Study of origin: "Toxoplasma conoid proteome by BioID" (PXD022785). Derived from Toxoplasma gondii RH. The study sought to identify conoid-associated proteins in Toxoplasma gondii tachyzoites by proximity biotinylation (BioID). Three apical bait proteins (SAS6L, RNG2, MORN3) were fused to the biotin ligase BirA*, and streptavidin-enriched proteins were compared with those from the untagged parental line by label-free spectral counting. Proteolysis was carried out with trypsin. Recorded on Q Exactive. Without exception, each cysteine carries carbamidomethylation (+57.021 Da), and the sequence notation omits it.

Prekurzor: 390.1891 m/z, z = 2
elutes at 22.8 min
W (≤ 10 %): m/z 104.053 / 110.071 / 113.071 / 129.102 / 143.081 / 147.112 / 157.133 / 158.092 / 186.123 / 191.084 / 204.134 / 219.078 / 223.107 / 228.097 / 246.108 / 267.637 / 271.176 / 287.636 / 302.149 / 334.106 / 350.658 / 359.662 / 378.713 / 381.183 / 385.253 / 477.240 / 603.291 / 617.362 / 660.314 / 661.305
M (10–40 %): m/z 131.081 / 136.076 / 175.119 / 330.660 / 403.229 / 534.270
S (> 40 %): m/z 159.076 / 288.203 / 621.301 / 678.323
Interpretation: TGSMDLR 0.99
Modified residues: none
Formula: C30H54N10O12S
Precursor mass error: -0.9 ppm
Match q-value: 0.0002
Observed mass: 778.364 Da
Explained peaks: 104.053 (immonium M), 131.081 (a2), 158.092 (y1-NH3), 159.076 (b2), 175.119 (y1), 191.084 (internal SM-CO), 219.078 (internal SM), 228.097 (b3-H2O), 246.108 (b3), 267.637 (y4++), 271.176 (y2-NH3), 288.203 (y2), 302.149 (y5-H2O++), 330.660 (y6-H2O++), 334.106 (internal SMD), 381.183 (p-H2O++), 403.229 (y3), 534.270 (y4), 603.291 (y5-H2O), 621.301 (y5), 660.314 (y6-H2O), 678.323 (y6)